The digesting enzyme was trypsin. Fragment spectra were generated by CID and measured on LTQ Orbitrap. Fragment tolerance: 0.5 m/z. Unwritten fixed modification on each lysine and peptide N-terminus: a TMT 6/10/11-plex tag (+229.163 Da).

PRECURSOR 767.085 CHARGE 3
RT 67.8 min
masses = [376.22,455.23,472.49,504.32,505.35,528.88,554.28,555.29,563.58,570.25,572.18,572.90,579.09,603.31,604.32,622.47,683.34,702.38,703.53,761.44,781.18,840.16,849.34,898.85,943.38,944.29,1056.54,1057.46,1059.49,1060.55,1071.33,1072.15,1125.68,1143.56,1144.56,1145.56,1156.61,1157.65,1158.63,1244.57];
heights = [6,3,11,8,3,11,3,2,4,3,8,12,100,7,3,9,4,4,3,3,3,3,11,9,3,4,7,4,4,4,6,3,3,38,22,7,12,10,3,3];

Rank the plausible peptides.
EPVQMELSPPMEVVQK 99%

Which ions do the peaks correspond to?
* 376.22 = y1
* 472.49 = b6++
* 504.32 = y2
* 505.35 = y2 M+1
* 528.88 = b7++
* 555.29 = b3
* 572.18 = b8++
* 579.09 = y8++
* 603.31 = y3
* 604.32 = y3 M+1
* 622.47 = y9++
* 683.34 = b4
* 702.38 = y4
* 849.34 = b13++
* 898.85 = b14++
* 943.38 = b6
* 1056.54 = b7
* 1057.46 = b7 M+1
* 1059.49 = y7
* 1143.56 = b8
* 1144.56 = b8 M+1
* 1156.61 = y8
* 1157.65 = y8 M+1

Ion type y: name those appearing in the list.
y1, y2, y3, y4, y7, y8 and y9.

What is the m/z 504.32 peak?
m/z 504.32 = y2; the last 2 residues (QK), charge 1+.

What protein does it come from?
RE1-silencing transcription factor (REST, Q13127), residues 727 to 742.

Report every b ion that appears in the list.
b3, b4, b6, b7, b8, b13 and b14.